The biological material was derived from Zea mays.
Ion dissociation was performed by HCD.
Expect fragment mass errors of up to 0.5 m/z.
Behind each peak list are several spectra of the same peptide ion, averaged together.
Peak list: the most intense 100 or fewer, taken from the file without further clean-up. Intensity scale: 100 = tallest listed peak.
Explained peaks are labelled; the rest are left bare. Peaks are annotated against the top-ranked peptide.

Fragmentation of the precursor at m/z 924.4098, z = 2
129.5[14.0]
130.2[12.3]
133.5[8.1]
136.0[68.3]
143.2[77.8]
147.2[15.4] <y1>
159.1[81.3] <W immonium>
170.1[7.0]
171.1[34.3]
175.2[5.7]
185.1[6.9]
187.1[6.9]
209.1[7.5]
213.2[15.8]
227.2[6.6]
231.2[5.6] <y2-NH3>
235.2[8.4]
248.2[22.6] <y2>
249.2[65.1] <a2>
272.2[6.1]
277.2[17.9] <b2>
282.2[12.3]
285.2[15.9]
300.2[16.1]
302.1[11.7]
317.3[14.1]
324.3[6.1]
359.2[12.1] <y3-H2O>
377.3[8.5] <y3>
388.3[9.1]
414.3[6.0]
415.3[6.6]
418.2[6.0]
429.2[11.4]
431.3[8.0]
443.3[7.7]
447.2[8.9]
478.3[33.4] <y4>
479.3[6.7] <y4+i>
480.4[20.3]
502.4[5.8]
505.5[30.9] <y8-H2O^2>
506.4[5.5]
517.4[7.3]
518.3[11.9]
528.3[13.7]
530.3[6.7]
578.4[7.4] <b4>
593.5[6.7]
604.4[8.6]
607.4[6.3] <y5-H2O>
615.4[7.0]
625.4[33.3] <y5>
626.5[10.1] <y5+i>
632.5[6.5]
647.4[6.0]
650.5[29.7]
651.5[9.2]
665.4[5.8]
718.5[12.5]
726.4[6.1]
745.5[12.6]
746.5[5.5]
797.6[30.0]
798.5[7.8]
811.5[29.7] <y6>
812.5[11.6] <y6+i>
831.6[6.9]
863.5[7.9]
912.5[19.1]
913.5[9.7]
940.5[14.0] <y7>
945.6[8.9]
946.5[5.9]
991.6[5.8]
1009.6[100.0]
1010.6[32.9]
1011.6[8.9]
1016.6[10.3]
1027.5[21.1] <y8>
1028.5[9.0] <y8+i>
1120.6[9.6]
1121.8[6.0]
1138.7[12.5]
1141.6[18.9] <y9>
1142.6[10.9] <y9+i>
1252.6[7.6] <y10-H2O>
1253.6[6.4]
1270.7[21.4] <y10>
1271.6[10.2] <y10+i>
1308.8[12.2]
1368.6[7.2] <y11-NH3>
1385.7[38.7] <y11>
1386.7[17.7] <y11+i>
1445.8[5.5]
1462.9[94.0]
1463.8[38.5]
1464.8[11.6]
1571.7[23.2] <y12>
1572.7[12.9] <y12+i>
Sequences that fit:
1. YLWDENSEWFTETK (high, 99%)
PTMs: none | Elemental formula: C86H114N18O28 | Backbone bonds with an ion: 12 of 13 | Residues the ladder does not order: Y1-L2